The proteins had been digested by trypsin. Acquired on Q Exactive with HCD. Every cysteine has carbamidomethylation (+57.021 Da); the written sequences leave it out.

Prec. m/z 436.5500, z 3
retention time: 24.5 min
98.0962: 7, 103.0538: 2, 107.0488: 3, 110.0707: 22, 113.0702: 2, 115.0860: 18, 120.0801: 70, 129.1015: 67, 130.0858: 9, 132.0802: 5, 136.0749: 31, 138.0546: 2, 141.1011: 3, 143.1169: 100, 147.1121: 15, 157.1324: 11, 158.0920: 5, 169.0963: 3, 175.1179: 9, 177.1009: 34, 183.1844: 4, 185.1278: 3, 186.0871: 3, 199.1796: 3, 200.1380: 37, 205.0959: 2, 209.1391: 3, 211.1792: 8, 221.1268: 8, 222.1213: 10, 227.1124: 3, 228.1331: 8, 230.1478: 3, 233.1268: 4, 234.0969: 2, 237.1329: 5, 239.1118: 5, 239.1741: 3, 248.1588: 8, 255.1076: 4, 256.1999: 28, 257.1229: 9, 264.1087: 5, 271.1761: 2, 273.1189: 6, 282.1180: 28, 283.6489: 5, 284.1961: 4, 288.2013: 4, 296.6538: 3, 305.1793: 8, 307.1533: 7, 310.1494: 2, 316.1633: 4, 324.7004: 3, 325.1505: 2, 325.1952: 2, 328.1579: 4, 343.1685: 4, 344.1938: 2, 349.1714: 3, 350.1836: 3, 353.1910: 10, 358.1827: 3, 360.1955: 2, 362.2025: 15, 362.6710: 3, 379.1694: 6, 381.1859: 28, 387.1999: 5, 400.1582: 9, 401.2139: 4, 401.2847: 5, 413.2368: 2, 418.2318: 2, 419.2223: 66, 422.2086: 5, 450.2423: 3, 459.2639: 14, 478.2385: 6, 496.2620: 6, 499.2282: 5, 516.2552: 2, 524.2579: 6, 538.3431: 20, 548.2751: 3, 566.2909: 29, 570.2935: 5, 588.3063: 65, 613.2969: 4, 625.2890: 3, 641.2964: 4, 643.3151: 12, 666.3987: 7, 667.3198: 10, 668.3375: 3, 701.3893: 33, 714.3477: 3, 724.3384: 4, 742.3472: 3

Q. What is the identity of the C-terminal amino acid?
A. It is lysine (K).

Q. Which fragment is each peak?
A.
147.1121 y1
248.1588 y2
305.1793 y3
362.2025 y4
419.2223 y5
566.2909 y6
283.6489 y6^2
282.1180 b3
381.1859 b4
478.2385 b5
641.2964 b6
742.3472 b7
129.1015 y1-H2O
130.0858 y1-NH3
230.1478 y2-H2O
344.1938 y4-H2O
401.2139 y5-H2O
548.2751 y6-H2O
264.1087 b3-H2O
724.3384 b7-H2O
362.6710 b7-H2O^2
353.1910 a4
450.2423 a5
714.3477 a7
273.1189 internal-GGGT
110.0707 H immonium
120.0801 F immonium
136.0749 Y immonium

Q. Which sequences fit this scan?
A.
1. GSHVPYTFGGGTK	very high